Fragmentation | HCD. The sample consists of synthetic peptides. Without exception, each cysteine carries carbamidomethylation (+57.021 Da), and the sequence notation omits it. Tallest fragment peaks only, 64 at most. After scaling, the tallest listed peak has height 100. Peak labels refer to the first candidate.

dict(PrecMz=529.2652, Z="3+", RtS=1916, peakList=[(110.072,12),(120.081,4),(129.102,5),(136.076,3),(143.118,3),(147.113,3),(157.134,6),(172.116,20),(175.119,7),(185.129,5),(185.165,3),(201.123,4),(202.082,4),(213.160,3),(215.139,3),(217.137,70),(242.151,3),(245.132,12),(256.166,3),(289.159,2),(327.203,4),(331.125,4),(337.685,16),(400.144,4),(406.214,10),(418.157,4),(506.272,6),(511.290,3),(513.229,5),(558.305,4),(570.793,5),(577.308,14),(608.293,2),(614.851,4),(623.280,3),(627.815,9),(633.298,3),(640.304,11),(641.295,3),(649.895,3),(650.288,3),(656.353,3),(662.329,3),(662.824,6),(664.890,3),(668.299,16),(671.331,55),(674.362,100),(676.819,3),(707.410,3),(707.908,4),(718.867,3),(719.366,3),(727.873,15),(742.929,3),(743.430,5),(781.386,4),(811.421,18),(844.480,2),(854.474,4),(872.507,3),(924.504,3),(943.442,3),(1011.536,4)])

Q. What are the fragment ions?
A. y1 175.12 | y5 577.31 | y5²⁺ 289.16 | y6 674.36 | y6²⁺ 337.69 | y7 811.42 | y7²⁺ 406.21 | y8 924.50 | y9 1011.54 | y9²⁺ 506.27 | y10²⁺ 570.79 | y11²⁺ 627.82 | y12²⁺ 671.33 | y13²⁺ 727.87 | b2 245.13 | b12²⁺ 662.82 | y6-H2O 656.35 | y12-H2O²⁺ 662.33 | y13-H2O²⁺ 718.87 | y13-NH3²⁺ 719.37 | a2 217.14 | internal LS 201.12 | internal SN 202.08 | internal SNE 331.13 | internal SNES 418.16 | Imm-H 110.07 | Imm-F 120.08

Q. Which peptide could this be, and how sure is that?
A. MLSNESLHPPAFSR, confident, 99%

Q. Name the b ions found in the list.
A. b2 and b12.